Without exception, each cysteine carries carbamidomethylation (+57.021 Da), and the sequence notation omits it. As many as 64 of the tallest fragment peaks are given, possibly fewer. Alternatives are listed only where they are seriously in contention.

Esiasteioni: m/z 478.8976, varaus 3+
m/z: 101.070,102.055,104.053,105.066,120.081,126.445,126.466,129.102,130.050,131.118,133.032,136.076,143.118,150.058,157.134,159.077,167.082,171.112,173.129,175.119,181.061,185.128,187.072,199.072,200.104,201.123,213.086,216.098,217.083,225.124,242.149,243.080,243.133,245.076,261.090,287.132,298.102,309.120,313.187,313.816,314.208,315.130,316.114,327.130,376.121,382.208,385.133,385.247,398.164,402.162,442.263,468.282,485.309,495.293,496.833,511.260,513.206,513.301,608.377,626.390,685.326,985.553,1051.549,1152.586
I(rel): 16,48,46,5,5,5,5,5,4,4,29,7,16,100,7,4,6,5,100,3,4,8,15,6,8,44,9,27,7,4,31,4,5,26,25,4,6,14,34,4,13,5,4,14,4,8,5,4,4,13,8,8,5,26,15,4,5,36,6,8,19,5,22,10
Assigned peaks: 150.058 = y1 +M | 201.123 = b2 +SI | 314.208 = b3 +I | 442.263 = b4 +Q | 513.301 = b5 +A | 626.390 = b6 +L | 261.090 = y2-H2O | 376.121 = y3-H2O | 495.293 = b5-H2O | 608.377 = b6-H2O | 173.129 = a2 | 485.309 = a5 | 157.134 = int. AL-CO | 159.077 = int. AD-CO | 185.128 = int. AL | 187.072 = int. AD | 199.072 = int. ES-H2O | 200.104 = int. QA | 216.098 = int. SQ | 217.083 = int. ES | 225.124 = int. LE-H2O | 242.149 = int. IQ | 243.133 = int. LE | 245.076 = int. DE | 298.102 = int. ADE-H2O | 313.187 = int. IQA | 315.130 = int. QAD | 316.114 = int. ADE | 402.162 = int. SQAD | 101.070 = imm. Q | 102.055 = imm. E | 104.053 = imm. M
Peptide: SIIQALESQADEM (prob. 0.99)
Modified residues: none; Chemical formula: C59H99N15O24S; Calculated mass: 1433.6708 Da; Precursor mass error: +0.1 ppm; Share of listed intensity explained: 73%; Cleavages seen: 6 of 12; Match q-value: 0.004; Order not fixed by the main ion series: S1-I2, E7-E12

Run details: organism=Sordaria macrospora. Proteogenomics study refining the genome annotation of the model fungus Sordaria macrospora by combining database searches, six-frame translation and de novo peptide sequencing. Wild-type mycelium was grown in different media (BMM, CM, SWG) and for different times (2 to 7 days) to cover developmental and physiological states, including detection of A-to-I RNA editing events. Sample details: strain: R19027 (wild type); genotype: wild type; genome: PRJNA391581; material: mycelium; time: 7 days; medium: BMM liquid medium; method: trypsin digestion, pH 8. Digestion enzyme: trypsin.